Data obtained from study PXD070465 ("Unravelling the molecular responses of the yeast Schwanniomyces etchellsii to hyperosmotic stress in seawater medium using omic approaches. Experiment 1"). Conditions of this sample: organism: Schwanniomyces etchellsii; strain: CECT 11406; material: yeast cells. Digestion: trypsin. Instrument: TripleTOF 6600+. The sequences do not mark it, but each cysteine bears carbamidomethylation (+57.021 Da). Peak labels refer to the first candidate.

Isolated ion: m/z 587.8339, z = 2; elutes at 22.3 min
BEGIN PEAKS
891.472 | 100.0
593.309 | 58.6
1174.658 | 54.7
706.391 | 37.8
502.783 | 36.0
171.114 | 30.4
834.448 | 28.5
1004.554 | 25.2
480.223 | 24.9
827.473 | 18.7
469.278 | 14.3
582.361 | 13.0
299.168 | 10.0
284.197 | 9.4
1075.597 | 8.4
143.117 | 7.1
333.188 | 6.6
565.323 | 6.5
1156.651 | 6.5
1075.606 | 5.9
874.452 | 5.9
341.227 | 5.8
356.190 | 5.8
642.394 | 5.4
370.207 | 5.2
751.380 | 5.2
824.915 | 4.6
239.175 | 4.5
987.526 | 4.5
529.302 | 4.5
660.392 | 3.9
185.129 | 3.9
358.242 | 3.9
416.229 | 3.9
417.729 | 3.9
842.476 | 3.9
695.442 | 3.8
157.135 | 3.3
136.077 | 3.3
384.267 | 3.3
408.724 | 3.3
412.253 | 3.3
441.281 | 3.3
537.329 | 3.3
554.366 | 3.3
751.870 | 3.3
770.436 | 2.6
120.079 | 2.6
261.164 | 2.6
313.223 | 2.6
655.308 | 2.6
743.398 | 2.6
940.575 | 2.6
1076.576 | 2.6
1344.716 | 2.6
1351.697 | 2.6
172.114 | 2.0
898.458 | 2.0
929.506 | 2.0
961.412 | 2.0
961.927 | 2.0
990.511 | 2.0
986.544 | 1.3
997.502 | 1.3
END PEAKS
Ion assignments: 143.12 = a2 | 157.14 = internal-AI-CO | 171.11 = b2 | 185.13 = internal-AI | 284.20 = b3 | 333.19 = y3 | 370.21 = internal-AIGQ | 408.72 = y7-H2O++ | 412.25 = internal-IGQI | 417.73 = y7++ | 441.28 = a5 | 469.28 = b5 | 480.22 = y4 | 502.78 = y9++ | 554.37 = a6 | 582.36 = b6 | 593.31 = y5 | 642.39 = y6-CH4SO | 695.44 = b7 | 706.39 = y6 | 827.47 = y8-CH4SO | 834.45 = y7 | 842.48 = b8 | 874.45 = y8-NH3 | 891.47 = y8 | 929.51 = b9 | 986.54 = y9-H2O | 987.53 = y9-NH3 | 1004.55 = y9 | 1075.60 = y10 | 1174.66 = precursor
Peptide candidates:
1. VAIGQIIM[+15.9949]SAR, probability 0.99
Monoisotopic mass: 1173.6540 Da; Matched intensity: 81%; Bond coverage: 9 of 10; Precursor neutral mass: 1173.653 Da; Order taken from the database: A10-R11